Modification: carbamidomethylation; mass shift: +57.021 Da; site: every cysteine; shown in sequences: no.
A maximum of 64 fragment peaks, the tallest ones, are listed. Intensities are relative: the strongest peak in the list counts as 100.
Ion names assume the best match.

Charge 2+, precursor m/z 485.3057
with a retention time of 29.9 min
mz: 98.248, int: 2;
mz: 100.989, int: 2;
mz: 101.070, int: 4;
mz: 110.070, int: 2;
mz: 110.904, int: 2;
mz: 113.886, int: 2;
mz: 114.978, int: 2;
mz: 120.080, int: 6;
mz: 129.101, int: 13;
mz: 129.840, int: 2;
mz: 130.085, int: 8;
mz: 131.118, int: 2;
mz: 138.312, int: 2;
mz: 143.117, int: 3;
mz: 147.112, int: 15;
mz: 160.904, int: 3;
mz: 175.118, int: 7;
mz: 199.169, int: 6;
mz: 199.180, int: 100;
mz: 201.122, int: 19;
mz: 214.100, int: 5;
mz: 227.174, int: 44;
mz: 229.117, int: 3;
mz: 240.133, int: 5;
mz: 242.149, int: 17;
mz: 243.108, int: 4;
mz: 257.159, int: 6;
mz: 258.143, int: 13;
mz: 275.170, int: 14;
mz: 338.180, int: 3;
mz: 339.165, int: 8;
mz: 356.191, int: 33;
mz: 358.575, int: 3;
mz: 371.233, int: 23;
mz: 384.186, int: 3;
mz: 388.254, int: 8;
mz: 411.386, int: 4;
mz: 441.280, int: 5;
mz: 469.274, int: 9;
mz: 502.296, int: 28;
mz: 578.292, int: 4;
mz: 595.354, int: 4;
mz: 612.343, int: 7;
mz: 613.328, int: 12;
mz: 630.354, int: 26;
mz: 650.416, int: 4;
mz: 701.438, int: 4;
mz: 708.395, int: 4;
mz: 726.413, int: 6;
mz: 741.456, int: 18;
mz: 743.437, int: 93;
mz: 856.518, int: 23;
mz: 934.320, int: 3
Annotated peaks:
* 147.112 = y1 +K
* 275.170 = y2 +Q
* 388.254 = y3 +L
* 502.296 = y4 +N
* 630.354 = y5 +Q
* 743.437 = y6 +L
* 856.518 = y7 +L
* 227.174 = b2 +LL
* 129.101 = y1-H2O
* 130.085 = y1-NH3
* 257.159 = y2-H2O
* 258.143 = y2-NH3
* 613.328 = y5-NH3
* 726.413 = y6-NH3
* 199.180 = a2
* 242.149 = int. LQ
* 243.108 = int. QN
* 356.191 = int. LQN
* 469.274 = int. LLQN
* 101.070 = imm. Q
Peptide call: LLLQNLQK
Chance of being right: 0.99
Formula: C44H80N12O12; Calculated monoisotopic mass: 968.6019 Da; Cleavages seen: 7 of 7; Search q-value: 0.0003; Order not shown by the fragments: none

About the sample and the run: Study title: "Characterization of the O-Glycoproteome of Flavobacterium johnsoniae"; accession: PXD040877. Sample source (organism): Flavobacterium johnsoniae UW101. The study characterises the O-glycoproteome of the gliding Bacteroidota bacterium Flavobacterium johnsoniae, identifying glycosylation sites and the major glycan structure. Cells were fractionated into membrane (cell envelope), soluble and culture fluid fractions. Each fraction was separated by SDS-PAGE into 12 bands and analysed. Conditions of this sample: strain: UW101; material: soluble fraction; extract: SDS-PAGE gel bands, trypsin digest. Protein digestion was performed with trypsin. Measured on Orbitrap Fusion Lumos.